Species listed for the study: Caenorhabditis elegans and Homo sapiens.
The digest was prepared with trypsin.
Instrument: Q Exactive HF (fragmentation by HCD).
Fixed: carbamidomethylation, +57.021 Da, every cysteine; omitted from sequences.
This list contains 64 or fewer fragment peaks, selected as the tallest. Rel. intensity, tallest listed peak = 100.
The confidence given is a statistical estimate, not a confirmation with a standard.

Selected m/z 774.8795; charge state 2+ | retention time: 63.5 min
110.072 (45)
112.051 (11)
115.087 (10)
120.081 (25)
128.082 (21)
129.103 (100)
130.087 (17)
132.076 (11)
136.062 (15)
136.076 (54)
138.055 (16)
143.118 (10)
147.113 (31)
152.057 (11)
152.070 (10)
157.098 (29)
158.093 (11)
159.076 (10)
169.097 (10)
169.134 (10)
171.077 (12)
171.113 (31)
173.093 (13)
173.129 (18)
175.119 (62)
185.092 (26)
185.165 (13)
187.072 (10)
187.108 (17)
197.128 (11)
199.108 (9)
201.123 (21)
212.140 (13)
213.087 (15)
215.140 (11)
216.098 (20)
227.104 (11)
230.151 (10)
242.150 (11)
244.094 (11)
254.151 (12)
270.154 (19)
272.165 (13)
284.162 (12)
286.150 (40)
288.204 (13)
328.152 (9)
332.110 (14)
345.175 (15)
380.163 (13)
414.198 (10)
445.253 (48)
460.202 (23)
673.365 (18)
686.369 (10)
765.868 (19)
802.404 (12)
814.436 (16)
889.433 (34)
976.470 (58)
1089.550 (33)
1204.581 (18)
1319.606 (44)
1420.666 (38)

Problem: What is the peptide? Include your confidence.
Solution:
#1 KTDDLSSELDAAQR - 0.99

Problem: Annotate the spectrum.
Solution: 175.119 (y1), 976.470 (y9), 445.253 (y4), 1319.606 (y12), 286.150 (y2-NH3), 1420.666 (y13), 889.433 (y8), 1089.550 (y10), 460.202 (b4), 765.868 (p-H2O²⁺), 673.365 (y6), 1204.581 (y11), 345.175 (b3), 332.110 (TDD internal), 212.140 (b2-H2O), 802.404 (y7), 158.093 (y1-NH3), 230.151 (b2), 328.152 (b3-NH3)

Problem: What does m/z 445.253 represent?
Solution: At m/z 445.253 the ion is y4, which denotes the last 4 residues (AAQR), charge 1+.

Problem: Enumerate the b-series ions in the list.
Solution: b2, b3 and b4.

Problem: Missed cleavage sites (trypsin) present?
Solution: After K1; 1 in total.

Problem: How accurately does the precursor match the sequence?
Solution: m/z calculated: 774.8786. Resulting error: +1.1 ppm.